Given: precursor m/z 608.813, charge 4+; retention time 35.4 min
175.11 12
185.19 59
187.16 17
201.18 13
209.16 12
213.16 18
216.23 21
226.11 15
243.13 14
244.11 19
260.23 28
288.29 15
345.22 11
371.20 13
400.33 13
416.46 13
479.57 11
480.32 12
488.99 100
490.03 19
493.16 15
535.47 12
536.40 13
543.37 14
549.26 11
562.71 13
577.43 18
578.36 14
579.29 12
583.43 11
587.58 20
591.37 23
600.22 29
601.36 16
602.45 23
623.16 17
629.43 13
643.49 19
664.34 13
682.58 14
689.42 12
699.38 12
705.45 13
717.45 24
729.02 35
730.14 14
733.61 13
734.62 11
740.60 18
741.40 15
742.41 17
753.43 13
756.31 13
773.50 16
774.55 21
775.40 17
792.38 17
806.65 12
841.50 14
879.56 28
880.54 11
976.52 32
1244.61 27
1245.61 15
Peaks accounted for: y2 +IK = 260.23; y5 +STE = 577.43; y6 +K = 705.45; y7 +S = 792.38; y8 +S = 879.56; y9 +P = 976.52; y9²⁺ = 488.99; b2 +VL = 213.16; b7 = 841.50; b13²⁺ = 729.02; y2-NH3 = 243.13; y3-H2O = 371.20; a2 = 185.19; y8 iso1 = 880.54
Possible sequences:
- VLSKEFHLNESGDPSSKSTEIK [high]
Modified residues: none; Molecular formula: C105H170N28O38; Matched intensity: 34%; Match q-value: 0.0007; Precursor neutral mass: 2431.223 Da

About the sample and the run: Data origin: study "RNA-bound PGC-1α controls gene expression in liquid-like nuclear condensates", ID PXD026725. Source organism: Mus musculus. Enzymatic digestion was performed using trypsin. Fragment masses are of low resolution, good to about 0.5 m/z.